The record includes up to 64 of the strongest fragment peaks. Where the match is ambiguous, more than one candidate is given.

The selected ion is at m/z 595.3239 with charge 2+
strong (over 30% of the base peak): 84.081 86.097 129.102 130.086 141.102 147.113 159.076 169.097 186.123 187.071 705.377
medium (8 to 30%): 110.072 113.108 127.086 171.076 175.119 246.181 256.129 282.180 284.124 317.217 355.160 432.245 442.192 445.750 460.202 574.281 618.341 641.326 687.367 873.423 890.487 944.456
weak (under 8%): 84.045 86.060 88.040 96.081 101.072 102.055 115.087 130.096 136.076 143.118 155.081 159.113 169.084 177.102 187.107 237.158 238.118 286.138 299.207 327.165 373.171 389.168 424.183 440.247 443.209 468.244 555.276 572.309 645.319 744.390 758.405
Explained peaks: 84.081 [imm. K-NH3], 86.097 [imm. L/I], 88.040 [a1+], 129.102 [y1-H2O+], 130.086 [y1-NH3+], 147.113 [y1+], 159.076 [a2+], 159.113 [SV-CO internal], 169.097 [SV-H2O internal], 187.071 [b2+], 187.107 [SV internal], 246.181 [y2+], 286.138 [VDA internal], 299.207 [y3-H2O+], 317.217 [y3+], 373.171 [SVDA internal], 389.168 [SSVD internal], 432.245 [y4+], 445.750 [y8++], 468.244 [b4-NH3+], 555.276 [b5-NH3+], 572.309 [b5+], 618.341 [y6+], 641.326 [b6-H2O+], 687.367 [y7-H2O+], 705.377 [y7+], 758.405 [b7+], 873.423 [b8+], 890.487 [y8+], 944.456 [b9+]
Proposed peptides:
1. DALK(+57.02)SSVDAVK - 90%
Modifications: carbamidomethylation on K4; Formula: C50H88N14O19; Calculated monoisotopic mass: 1188.6350 Da; Matched intensity: 72%; Species: Homo sapiens; Residues whose order the peaks leave open: D1-A2, S6-V7

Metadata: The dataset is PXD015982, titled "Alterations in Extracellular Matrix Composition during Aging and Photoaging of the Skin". Source species: Homo sapiens. Sample conditions: material: skin, inner arm (sun-protected). Proteins were cut into peptides with trypsin. Note that the instrument was LTQ Orbitrap Velos.